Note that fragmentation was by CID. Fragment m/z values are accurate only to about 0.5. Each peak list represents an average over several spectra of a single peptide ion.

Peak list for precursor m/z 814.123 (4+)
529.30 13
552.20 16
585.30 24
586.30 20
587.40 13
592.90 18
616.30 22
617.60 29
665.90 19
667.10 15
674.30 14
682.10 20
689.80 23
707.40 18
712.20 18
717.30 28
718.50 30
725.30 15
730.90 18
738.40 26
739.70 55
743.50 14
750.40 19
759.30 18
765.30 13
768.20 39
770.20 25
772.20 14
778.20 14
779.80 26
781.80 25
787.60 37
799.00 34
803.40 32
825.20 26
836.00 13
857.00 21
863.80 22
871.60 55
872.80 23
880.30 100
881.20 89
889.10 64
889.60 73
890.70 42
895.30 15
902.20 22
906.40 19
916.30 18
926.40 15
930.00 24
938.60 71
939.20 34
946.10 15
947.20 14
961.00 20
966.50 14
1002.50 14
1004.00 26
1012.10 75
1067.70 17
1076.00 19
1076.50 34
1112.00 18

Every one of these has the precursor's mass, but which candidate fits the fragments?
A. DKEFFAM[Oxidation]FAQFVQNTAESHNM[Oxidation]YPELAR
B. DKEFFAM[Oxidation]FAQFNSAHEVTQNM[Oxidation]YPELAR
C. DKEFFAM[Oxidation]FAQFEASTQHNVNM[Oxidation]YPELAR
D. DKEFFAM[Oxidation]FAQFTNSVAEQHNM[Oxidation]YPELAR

(A)

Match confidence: 99%
Peak labels: y5 585.30; b10++ 616.30; b6 738.40; b12++ 739.70; y13++ 768.20; b13++ 803.40; y14++ 825.20; y15++ 889.10; y7 895.30; y16++ 938.60; y17++ 1012.10; y18++ 1076.00